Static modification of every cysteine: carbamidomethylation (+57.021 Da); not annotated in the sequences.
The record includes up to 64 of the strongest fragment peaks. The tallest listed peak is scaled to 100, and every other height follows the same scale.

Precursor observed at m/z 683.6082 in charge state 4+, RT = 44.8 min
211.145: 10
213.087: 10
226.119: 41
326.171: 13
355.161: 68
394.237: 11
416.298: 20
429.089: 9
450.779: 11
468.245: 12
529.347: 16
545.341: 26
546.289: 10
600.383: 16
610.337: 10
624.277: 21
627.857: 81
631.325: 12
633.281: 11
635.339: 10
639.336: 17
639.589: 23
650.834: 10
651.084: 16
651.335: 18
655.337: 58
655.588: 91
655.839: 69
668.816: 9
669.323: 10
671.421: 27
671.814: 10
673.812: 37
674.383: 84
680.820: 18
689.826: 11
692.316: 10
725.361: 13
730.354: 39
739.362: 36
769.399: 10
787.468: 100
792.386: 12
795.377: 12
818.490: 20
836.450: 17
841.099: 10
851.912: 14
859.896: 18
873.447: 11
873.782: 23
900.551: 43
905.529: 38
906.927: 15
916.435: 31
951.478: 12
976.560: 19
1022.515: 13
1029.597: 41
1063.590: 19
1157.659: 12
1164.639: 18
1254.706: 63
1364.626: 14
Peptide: IPN[Deamidated]THLVM[Oxidation]HGSSSVPQELLEEIRK
Confidence in the match: 0.95
Modified residues: deamidation on N3 and oxidation on M8
Share of listed intensity explained: 67%
Cleavages seen: 13 of 23
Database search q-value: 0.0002
Protein's organism: Cupriavidus necator
Order not fixed by the main ion series: T4-H9, G10-S13, I22-K24
Annotation: y6 = 787.468 | y23^4+i = 655.588 | y5 = 674.383 | y10^2 = 627.857 | y23^4+2i = 655.839 | int(PQE) = 355.161 | y10 = 1254.706 | y23^4 = 655.337 | y7 = 900.551 | int(PQ) = 226.119 | y8 = 1029.597 | b14-H2O^2 = 730.354 | b14^2 = 739.362 | b17^2 = 916.435 | y4 = 545.341 | y23^3+i = 873.782 | y3 = 416.298 | b13-H2O^2 = 680.820 | y15^2 = 836.450 | b16^2 = 851.912 | b3 = 326.171 | y9 = 1157.659 | int(PQEL) = 468.245 | y6^2 = 394.237 | b13^2 = 689.826 | y23^3 = 873.447 | y7^2 = 450.779 | y22^3 = 841.099 | int(PN[Deamidated]) = 213.087 | b2 = 211.145

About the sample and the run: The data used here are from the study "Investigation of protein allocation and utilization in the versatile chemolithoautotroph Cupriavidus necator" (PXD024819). This one is from Cupriavidus necator H16. The proteins had been digested by trypsin. MS/MS on Q Exactive HF, fragmentation by HCD.